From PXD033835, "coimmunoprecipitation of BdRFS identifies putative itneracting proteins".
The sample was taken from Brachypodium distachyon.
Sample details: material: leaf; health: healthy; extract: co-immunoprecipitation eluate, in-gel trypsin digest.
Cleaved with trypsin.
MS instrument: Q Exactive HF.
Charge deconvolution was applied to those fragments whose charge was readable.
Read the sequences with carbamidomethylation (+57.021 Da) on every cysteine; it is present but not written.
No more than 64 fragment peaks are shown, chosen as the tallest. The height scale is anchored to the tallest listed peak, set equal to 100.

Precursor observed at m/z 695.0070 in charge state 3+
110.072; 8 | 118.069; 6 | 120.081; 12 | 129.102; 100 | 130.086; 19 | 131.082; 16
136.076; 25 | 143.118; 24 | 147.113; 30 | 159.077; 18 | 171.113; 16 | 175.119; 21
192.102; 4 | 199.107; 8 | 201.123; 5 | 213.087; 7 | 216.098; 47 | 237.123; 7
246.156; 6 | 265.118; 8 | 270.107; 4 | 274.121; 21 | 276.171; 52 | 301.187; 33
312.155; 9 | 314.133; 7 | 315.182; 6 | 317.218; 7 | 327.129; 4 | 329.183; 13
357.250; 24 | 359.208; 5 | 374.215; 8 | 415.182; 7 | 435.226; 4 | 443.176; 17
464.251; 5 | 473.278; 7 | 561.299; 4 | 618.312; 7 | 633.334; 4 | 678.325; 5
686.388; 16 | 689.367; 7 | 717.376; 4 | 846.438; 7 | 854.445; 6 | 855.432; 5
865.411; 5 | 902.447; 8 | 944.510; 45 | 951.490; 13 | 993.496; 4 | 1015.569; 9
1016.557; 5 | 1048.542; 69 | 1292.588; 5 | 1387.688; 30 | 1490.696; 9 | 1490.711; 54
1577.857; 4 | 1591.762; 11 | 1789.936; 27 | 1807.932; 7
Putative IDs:
1. SAGIYTPTDEPPHVEGDAVK - very strong, 99%
Chemical formula: C91H139N23O33; Monoisotopic mass: 2081.9906 Da; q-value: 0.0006; Protein: NAD-dependent epimerase/dehydratase domain-containing protein (LOC100829026, I1H2M6); Precursor neutral mass: 2081.999 Da; Order not fixed by the main ion series: S1-A2, P7-E10, E15-D17, A18-V19
Assignments: 110.072 (immonium H) | 129.102 (y1-H2O) | 130.086 (y1-NH3) | 131.082 (a2) | 136.076 (immonium Y) | 147.113 (y1) | 159.077 (b2) | 216.098 (b3) | 301.187 (a4) | 314.133 (PTD internal) | 317.218 (y3) | 329.183 (b4) | 415.182 (TPTD internal) | 435.226 (GIYT internal) | 443.176 (PTDE internal) | 618.312 (y6) | 717.376 (y7) | 854.445 (y8) | 951.490 (y9) | 1048.542 (y10) | 1490.711 (y14) | 1591.762 (y15)